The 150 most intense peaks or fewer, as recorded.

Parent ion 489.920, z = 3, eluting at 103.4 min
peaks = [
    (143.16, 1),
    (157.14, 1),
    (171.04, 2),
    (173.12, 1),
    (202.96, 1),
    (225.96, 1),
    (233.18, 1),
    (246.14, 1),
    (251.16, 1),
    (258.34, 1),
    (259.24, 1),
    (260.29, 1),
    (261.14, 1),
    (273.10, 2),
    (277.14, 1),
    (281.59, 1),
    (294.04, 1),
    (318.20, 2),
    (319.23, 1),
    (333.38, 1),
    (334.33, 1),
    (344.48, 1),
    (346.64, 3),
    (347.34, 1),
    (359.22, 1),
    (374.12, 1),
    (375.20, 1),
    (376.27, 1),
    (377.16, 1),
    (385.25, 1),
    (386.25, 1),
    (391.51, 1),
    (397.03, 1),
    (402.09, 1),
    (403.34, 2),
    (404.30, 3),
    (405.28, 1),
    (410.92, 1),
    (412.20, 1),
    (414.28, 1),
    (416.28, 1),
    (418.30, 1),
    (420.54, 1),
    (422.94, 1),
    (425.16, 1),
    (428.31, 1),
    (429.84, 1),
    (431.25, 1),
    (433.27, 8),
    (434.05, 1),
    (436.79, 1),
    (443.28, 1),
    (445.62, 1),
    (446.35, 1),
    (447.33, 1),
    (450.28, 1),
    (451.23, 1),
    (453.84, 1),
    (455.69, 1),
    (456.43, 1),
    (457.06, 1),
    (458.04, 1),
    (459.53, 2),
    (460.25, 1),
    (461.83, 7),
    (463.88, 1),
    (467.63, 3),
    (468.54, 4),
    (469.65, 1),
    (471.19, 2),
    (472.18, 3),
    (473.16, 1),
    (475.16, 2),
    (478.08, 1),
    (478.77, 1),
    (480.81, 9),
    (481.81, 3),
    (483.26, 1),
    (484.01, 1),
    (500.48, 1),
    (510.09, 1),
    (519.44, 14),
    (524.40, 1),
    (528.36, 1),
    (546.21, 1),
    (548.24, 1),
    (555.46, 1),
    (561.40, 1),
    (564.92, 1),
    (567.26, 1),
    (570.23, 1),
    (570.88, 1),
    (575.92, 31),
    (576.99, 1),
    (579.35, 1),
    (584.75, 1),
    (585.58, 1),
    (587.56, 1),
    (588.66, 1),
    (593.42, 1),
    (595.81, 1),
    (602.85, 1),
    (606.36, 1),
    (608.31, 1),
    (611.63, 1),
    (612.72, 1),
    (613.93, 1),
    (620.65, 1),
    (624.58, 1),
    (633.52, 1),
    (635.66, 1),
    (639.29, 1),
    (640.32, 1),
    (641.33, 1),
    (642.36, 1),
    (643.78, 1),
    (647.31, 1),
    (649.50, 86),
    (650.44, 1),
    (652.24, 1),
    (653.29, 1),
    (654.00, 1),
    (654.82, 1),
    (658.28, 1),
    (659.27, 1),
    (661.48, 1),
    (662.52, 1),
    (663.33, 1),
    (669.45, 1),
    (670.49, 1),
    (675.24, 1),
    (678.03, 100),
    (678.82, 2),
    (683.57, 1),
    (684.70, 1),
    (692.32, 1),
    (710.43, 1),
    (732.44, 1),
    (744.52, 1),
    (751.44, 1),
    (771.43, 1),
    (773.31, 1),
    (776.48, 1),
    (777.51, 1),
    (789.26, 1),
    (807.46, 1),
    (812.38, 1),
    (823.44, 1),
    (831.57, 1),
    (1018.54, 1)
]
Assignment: LGFLDDDIERFK
Match confidence: confident
Modified residues: none | Bonds covered: 6 of 11 | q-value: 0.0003 | Protein match: Uncharacterized protein YqaP (yqaP, P45913) | Residues: 48-59 | Measured neutral mass: 1466.738 Da | Residues the ladder does not order: D7-K12
Peak identities: y_6^2+ (404.30); y_7^2+ (461.83); y_8^2+ (519.44); y_9^2+ (575.92); y_10^2+ (649.50); y_11^2+ (678.03); b_2 (171.04); b_3 (318.20); a_4 (403.34); y_3-NH3 or y_10^3+ (433.27)

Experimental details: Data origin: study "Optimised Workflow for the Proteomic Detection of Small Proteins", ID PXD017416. Sample species: Bacillus subtilis subsp. subtilis str. 168. The sample: strain: 168 trp+; material: cells; extract: Lys-C digest; method: LTQ Orbitrap Elite, CID. The fragments were produced by CID. Fragment tolerance: 0.5 m/z.